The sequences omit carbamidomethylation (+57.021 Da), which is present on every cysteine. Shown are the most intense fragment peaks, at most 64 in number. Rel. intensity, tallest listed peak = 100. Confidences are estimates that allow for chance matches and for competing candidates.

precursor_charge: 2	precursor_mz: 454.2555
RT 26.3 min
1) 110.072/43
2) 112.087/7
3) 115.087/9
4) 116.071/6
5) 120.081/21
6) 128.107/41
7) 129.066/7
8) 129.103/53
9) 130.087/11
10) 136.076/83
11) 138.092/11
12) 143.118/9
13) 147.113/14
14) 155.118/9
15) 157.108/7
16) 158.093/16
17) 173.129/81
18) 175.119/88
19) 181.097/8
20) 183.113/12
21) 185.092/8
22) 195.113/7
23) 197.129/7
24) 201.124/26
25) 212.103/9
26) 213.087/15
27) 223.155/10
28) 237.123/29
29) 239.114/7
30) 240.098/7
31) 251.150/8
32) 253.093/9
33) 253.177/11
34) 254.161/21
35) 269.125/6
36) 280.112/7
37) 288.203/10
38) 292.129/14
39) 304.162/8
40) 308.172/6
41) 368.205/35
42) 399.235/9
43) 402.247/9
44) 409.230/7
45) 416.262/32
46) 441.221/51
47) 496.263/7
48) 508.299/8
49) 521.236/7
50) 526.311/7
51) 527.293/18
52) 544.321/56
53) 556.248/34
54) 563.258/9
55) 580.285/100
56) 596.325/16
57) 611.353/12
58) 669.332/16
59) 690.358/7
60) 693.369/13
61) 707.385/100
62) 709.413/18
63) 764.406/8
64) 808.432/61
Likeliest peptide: VTYQQLR, almost certain
Modifications: none
Elemental formula: C40H66N12O12
Calculated mass: 906.4923 Da
Error: +4.5 ppm
Matched intensity: 46%
Bond coverage: 6 of 6
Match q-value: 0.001
Source protein: Epiplakin (Eppk1, Q8R0W0)
Protein's organism: Mus musculus
Neutral mass: 906.496 Da
Residues the ladder does not order: none
What each peak is: 175.12 y1 | 288.20 y2 | 416.26 y3 | 544.32 y4 | 707.39 y5 | 808.43 y6 | 201.12 b2 | 157.11 y1-18 | 158.09 y1-17 | 399.24 y3-17 | 526.31 y4-18 | 527.29 y4-17 | 690.36 y5-17 | 183.11 b2-18 | 173.13 a2 | 292.13 int. YQ | 521.24 int. TYQQ | 112.09 immonium R-17 | 136.08 immonium Y
Probable co-eluting peptide: RPNPDILDHER/3 at m/z 454.57, with 254.16 b2 | 304.16 y2 | 368.21 b3 | 441.22 y3 | 556.25 y4 | 580.29 b5 | 669.33 y5 | 693.37 b6

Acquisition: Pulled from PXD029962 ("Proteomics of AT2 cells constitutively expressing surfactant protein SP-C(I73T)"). The sample is from Mus musculus. Experimental condition: strain: C57BL/6J; material: isolated lung alveolar type 2 cells; genotype: Sftpc I73T knock-in (I73T/CreERT). The digest was prepared with trypsin. Spectra were recorded on Q Exactive HF using HCD fragmentation.